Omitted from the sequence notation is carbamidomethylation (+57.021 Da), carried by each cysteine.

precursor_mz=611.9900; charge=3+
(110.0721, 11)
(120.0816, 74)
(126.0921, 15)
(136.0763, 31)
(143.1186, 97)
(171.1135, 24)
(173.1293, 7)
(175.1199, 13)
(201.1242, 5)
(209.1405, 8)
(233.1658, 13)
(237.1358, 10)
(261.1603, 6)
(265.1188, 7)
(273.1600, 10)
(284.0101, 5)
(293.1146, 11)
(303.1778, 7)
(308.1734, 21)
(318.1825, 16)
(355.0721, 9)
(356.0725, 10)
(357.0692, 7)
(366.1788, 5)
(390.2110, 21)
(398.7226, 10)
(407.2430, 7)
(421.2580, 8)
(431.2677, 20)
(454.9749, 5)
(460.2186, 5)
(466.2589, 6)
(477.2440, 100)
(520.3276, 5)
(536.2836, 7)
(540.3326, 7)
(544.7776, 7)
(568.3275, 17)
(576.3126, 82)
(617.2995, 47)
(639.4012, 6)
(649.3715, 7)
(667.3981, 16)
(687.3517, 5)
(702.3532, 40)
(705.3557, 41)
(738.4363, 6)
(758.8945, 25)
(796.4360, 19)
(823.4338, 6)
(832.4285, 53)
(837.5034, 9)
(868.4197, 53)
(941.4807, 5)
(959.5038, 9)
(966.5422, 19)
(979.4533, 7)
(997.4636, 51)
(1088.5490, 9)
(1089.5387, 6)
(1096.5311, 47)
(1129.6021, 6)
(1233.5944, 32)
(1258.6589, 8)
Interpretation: GLFLK(ac)HVEYEVSSQR, probability 99%
Modified residues: acetylation on K5; Formula: C83H128N22O25; Intensity explained: 87%; Backbone bonds with an ion: 13 of 14; Protein's organism: Homo sapiens; Measured neutral mass: 1832.948 Da; Order taken from the database: G1-L2
Peak annotations:
  477.2440 y4
  143.1186 a2
  576.3126 y5
  120.0816 immonium F
  868.4197 y7
  832.4285 y13(2+)
  997.4636 y8
  1096.5311 y9
  617.2995 y10(2+)
  705.3557 y6
  702.3532 y11(2+)
  1233.5944 y10
  136.0763 immonium Y
  758.8945 y12(2+)
  171.1135 b2
  308.1734 int(K(ac)H)
  390.2110 y3
  431.2677 b4
  966.5422 b8
  568.3275 int(FLK(ac)H)
  318.1825 b3
  126.0921 immonium K(ac)-NH3
  233.1658 int(LF-CO)
  175.1199 y1
  110.0721 immonium H
  293.1146 int(EY)
  237.1358 int(HV)
  837.5034 b7
  421.2580 int(LK(ac)H)
  1258.6589 b10
  209.1405 int(HV-CO)
  407.2430 int(K(ac)HV)
  979.4533 y8-H2O
  536.2836 int(K(ac)HVE)
  265.1188 int(EY-CO)
  303.1778 y2
  738.4363 b6
  261.1603 int(LF)
  1129.6021 b9
  366.1788 int(HVE)
  687.3517 y6-H2O
  520.3276 int(LK(ac)HV)
  460.2186 y4-NH3

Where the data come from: Sample source (organism): Homo sapiens. Proteins were cut into peptides with trypsin. Fragmentation = HCD.